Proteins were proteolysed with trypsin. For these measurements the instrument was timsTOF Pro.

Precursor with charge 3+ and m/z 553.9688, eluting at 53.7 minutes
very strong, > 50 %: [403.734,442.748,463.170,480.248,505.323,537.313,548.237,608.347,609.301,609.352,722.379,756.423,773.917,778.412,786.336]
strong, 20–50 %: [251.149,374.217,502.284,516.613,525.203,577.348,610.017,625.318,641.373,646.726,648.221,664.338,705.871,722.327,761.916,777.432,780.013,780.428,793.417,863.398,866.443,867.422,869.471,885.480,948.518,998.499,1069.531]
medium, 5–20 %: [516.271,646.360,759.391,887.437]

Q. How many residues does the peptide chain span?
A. It contains 14 residues.

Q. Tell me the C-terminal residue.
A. K, lysine.

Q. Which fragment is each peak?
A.
| m/z | ion |
|---|---|
| 251.149 | b2 |
| 516.271 | y13+++ |
| 537.313 | y4 |
| 608.347 | y5 |
| 773.917 | y13++ |
| 777.432 | b7 |
| 866.443 | y7-NH3 |
| 998.499 | y8 |
| 1069.531 | y9 |

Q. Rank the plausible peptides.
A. LHLLNADQFAAYRK, 0.99